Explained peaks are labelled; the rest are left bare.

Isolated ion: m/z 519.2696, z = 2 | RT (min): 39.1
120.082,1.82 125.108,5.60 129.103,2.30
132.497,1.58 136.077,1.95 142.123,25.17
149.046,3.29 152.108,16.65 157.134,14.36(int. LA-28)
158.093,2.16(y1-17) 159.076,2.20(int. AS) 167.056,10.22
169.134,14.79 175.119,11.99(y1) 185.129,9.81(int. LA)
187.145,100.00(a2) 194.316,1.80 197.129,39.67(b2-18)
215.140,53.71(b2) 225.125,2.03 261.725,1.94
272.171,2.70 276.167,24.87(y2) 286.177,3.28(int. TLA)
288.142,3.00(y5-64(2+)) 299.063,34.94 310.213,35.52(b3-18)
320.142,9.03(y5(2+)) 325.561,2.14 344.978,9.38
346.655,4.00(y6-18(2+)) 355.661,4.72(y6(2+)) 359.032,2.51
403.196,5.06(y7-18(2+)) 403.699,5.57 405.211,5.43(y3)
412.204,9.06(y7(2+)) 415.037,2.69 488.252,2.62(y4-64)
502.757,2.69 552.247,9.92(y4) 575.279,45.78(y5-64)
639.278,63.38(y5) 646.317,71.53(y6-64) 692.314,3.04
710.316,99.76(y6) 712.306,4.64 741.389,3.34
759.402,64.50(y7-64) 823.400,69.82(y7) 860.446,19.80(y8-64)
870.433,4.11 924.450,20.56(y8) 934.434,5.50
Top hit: LTLASM(ox)ETR, probability 99%
Mods: oxidation on M6
Matched intensity: 82%
Backbone bonds with an ion: 8 of 8
Taxon: Homo sapiens
Observed mass: 1036.525 Da
Residues whose order the peaks leave open: none

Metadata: The sample originates from Homo sapiens. Digestion: trypsin. For these spectra the fragmentation method was HCD.